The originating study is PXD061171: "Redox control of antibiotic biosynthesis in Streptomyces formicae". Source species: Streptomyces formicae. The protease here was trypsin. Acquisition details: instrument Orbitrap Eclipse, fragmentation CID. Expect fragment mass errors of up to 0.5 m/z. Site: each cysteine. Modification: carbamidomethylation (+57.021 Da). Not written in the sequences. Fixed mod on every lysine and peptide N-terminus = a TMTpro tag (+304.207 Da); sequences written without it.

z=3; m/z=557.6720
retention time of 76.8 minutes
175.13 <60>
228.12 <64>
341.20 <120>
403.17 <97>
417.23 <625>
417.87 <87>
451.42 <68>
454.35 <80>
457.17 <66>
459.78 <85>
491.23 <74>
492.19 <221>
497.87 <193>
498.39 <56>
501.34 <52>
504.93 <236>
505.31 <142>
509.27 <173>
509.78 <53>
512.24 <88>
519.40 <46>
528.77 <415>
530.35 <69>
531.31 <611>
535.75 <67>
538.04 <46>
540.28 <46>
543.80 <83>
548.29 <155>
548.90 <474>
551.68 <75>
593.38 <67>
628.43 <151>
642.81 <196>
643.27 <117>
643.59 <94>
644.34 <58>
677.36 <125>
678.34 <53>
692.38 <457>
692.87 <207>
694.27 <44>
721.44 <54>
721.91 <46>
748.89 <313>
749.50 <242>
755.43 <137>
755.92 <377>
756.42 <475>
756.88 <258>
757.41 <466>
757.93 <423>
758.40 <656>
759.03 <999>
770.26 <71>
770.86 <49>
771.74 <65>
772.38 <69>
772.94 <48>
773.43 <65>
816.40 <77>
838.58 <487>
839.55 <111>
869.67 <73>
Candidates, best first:
1. WGERPLAAVVLR (99%)
Mods: only the fixed ones; Intensity explained: 31%; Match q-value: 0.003; Precursor neutral mass: 1669.994 Da; Order not fixed by the main ion series: P5-L6
Peak labels: {"417.23": "b4++", "838.58": "y8", "548.90": "b7-H2O++", "692.38": "b10++", "748.89": "b11++", "642.81": "b9++", "497.87": "y9++", "548.29": "b2", "628.43": "y6", "677.36": "b3", "839.55": "y8 M+1", "816.40": "b4-NH3", "491.23": "b1", "530.35": "b2-H2O", "593.38": "b8++", "175.13": "y1", "678.34": "b3 M+1"}